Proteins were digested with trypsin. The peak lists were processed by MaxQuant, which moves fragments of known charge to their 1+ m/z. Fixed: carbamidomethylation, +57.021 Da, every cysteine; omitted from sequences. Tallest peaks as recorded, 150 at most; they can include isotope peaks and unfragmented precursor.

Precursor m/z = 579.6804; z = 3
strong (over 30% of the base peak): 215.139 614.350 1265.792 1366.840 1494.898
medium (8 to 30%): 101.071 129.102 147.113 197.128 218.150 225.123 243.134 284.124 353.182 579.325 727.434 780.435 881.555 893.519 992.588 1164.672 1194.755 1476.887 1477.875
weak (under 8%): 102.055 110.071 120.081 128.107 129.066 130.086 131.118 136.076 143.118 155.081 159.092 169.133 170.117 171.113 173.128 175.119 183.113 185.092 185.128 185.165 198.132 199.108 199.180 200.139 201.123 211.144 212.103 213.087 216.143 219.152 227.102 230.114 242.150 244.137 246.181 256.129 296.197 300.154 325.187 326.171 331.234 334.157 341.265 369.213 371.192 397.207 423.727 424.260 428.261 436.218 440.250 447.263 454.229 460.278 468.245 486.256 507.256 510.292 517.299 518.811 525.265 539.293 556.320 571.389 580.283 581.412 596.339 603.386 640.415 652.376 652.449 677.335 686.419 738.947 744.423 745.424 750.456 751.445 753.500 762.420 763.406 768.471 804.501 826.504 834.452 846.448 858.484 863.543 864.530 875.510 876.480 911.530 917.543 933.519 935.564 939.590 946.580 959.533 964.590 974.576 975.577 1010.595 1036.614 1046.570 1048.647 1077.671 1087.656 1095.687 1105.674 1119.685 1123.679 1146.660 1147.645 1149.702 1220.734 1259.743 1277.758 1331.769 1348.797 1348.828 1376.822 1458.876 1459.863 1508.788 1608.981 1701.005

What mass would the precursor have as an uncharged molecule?
1736.019 Da; that is (m/z − 1.00728) times 3.

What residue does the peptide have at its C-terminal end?
The residue is lysine (K).

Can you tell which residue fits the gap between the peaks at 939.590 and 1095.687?
Gap of 156.097 observed, consistent with residue mass 156.101 for arginine (R).

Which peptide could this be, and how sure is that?
#1 EIQTAVRLVLPGELAK (99%)

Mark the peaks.
1494.898: y14
1366.840: y13
614.350: y6
215.139: a2
1265.792: y12
1477.875: y14-17
1476.887: y14-18
101.071: Q immonium
1194.755: y11
727.434: y7
780.435: b7-18
147.113: y1
992.588: b9-18
353.182: b3-18
893.519: b8-18
225.123: b2-18
218.150: y2
284.124: internal PGE
129.102: y1-18
243.134: b2
397.207: internal LPGE
1095.687: y10
331.234: y3
738.947: y14-18^2+
1277.758: b12
102.055: a1
468.245: internal PGELA
517.299: y5
130.086: y1-17
216.143: a2 isotope
454.229: b4-18
1105.674: b10-18
201.123: y2-17
1220.734: b11
751.445: b14-18^2+
242.150: internal IQ
1348.828: y13-18
428.261: internal TAVR
1010.595: b9
371.192: b3
826.504: y8
300.154: internal GEL
911.530: b8
596.339: y6-18
143.118: internal AV-28
1259.743: b12-18
171.113: internal AV
1077.671: y10-18
155.081: internal PG
200.139: y2-18
230.114: internal QT
525.265: b5-18
1123.679: b10
939.590: y9
212.103: internal QT-18
460.278: y4
185.128: internal LA
447.263: b8-18^2+
804.501: y15^2+
244.137: b2 isotope
219.152: y2 isotope
211.144: internal LP

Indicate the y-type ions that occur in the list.
y1, y2, y3, y4, y5, y6, y7, y8, y9, y10, y11, y12, y13, y14 and y15.

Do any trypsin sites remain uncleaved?
Cleavage was missed after R7, for a total of 1.

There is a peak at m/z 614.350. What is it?
The peak at m/z 614.350 belongs to y6, i.e. the last 6 residues (PGELAK), charge 1+.